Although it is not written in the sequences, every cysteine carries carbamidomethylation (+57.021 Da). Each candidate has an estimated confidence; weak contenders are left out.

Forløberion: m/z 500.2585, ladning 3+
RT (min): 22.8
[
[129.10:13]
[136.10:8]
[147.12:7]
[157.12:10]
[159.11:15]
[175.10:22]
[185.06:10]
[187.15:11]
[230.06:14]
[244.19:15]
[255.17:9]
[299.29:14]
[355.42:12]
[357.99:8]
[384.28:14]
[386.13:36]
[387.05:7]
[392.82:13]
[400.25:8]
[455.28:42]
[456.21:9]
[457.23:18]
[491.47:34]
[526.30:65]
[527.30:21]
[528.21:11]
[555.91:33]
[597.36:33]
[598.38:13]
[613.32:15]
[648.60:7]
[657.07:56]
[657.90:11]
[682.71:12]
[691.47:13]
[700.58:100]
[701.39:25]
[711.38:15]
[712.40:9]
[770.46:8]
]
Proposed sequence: VSSDENRPLTGAPR
ID confidence: 0.99
Mods: none; Molecular formula: C61H103N21O23; Monoisotopic mass: 1497.7536 Da; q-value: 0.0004; Observed mass: 1497.754 Da
Fragment matches: 157.12 -> y1-H2O+, 159.11 -> a2+, 175.10 -> y1+, 187.15 -> b2+, 255.17 -> y2-NH3+, 400.25 -> y4+, 491.47 -> y9++, 555.91 -> y10++, 597.36 -> y6-NH3+, 598.38 -> y6-NH3+ isotope, 613.32 -> y11++, 657.07 -> y12++, 691.47 -> y13-H2O++, 700.58 -> y13++, 711.38 -> y7+, 712.40 -> y7+ isotope

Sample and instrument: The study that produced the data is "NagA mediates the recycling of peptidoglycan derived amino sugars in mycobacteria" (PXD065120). Source organism: Mycolicibacterium smegmatis. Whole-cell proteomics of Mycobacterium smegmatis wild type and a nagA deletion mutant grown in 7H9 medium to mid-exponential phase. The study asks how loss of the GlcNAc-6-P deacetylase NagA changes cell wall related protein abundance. Sample conditions: material: whole cells; medium: Middlebrook 7H9; time: mid-exponential phase (OD600 0.8); genotype: nagA deletion mutant. Cleavage enzyme: trypsin. Source instrument: Orbitrap Fusion. MS2 resolution: low (0.5 m/z tolerance).